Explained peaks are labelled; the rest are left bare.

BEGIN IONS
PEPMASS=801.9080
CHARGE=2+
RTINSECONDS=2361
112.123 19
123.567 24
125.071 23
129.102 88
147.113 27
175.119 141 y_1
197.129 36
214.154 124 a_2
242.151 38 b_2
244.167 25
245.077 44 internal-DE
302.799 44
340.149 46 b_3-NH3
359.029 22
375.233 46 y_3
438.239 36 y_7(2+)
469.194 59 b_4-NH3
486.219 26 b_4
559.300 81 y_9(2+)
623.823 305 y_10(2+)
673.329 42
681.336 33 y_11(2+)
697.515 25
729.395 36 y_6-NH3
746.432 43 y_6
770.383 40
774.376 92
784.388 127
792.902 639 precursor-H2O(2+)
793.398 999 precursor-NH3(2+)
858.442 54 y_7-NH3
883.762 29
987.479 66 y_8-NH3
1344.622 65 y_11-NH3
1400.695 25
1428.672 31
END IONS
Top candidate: QIDELEETNRSLR
Probability: 99%
Other possibilities: none
Cleavages seen: 7 of 12
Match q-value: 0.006
Source protein: Filamin A-interacting protein 1-like (Filip1l, Q6P6L0)
Organism: Mus musculus
Residues whose order the peaks leave open: Q1-I2, L5-E6, T8-R10, S11-L12

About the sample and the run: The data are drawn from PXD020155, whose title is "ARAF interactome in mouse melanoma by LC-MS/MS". The material is from Mus musculus. The sample: strain: NRAS-mutated mouse melanoma cells; material: cultured melanoma cells; medium: HAM F-12 with 10% fetal bovine serum; extract: anti-ARAF immunoprecipitation, on-bead tryptic digest. Cleavage enzyme: trypsin. Tandem mass spectra were obtained on Q Exactive HF-X by means of HCD fragmentation.